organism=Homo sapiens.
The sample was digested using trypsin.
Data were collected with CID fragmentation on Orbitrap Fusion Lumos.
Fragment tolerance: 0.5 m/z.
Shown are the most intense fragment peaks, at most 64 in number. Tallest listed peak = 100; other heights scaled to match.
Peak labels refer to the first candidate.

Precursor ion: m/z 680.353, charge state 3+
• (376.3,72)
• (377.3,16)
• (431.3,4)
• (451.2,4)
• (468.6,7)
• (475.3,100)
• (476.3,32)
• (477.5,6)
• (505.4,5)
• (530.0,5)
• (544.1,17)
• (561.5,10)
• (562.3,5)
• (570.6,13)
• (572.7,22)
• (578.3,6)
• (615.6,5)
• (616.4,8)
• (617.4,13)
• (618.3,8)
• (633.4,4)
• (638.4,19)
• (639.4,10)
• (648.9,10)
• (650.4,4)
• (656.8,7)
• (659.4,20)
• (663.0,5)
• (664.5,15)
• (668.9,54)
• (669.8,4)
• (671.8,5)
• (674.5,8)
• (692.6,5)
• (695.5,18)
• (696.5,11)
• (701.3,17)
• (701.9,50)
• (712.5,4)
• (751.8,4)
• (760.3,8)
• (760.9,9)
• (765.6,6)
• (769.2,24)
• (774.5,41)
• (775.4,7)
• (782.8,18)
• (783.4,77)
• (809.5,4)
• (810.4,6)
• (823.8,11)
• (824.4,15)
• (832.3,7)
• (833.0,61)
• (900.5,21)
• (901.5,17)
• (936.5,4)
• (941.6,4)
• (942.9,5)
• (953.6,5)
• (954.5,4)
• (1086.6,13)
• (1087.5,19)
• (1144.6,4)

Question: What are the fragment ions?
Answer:
mz,ion
376.3,y1 +K[TMT6plex]
475.3,y2 +V
638.4,y3 +Y
695.5,y4 +G
809.5,y5 +N
953.6,y7 +GS
570.6,y8++ +W
431.3,b2 +[TMT6plex]-NS
617.4,b3 +W
900.5,b6 +GPE
1086.6,b7 +W
544.1,b7++
572.7,b8++ +G
701.3,b11++ +SNG
782.8,b12++ +Y
936.5,y7-NH3
561.5,y8-H2O++
377.3,y1 iso1
476.3,y2 iso1
639.4,y3 iso1

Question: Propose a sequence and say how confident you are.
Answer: {"[TMT6plex]-NSWGPEWGSNGYVK[TMT6plex]": "99%"}

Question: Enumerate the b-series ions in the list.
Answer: b2, b3, b6, b7, b8, b11 and b12.

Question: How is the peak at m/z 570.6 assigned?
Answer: m/z 570.6 is labelled y8++, which refers to the last 8 residues (WGSNGYVK), charge 2+.

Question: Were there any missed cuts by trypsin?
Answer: It has none.